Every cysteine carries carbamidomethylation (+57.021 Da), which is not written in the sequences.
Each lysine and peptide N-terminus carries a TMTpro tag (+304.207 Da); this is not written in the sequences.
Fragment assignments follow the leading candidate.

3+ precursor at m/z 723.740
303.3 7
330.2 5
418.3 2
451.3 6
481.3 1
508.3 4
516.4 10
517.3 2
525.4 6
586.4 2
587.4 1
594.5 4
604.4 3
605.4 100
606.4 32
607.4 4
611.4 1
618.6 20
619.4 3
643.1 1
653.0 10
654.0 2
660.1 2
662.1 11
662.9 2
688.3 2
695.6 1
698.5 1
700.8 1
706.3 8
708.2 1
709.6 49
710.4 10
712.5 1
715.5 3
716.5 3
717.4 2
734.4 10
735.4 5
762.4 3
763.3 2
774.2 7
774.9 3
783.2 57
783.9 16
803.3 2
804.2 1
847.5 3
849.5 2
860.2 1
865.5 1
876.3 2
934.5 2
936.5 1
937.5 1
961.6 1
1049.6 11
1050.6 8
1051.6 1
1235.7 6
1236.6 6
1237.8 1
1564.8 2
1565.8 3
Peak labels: {"451.3": "y1 +K", "508.3": "y2 +G", "605.4": "y3 +P", "303.3": "y3++", "734.4": "y4 +E", "847.5": "y5 +L", "934.5": "y6 +S", "418.3": "b1 +I", "762.4": "b4 +NTE", "1049.6": "b7 +SSL", "525.4": "b7++", "1235.7": "b8 +W", "618.6": "b8++", "662.1": "b9++ +S", "1564.8": "b11 +LE", "783.2": "b11++", "716.5": "y4-H2O", "516.4": "b7-H2O++", "653.0": "b9-H2O++", "709.6": "b10-H2O++", "606.4": "y3 iso1", "717.4": "y4-H2O iso1", "735.4": "y4 iso1", "1050.6": "b7 iso1"}
Candidates, best first:
* INTESSLWSLEPGK 0.99
Modifications: only the fixed ones
Theoretical neutral mass: 2168.1974 Da
Explained intensity: 76%
Source protein: NudC domain containing 3 (Nudcd3, A0A8I6A4I4)
Residues: 248-261
Taxon: Rattus norvegicus
Measured neutral mass: 2168.198 Da
Order not shown by the fragments: N2-E4, S5-L7

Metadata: The sample was taken from Rattus norvegicus. Experimental condition: strain: Sprague Dawley; material: supraoptic nucleus (neuronal cell bodies); group: treatments mixed within TMT plex: control and 48 h water deprivation; fraction: 12. Proteins were subjected to digestion with trypsin. Mass spectrometer Orbitrap Fusion Lumos, fragmentation CID. MS2 resolution: low (0.5 m/z tolerance).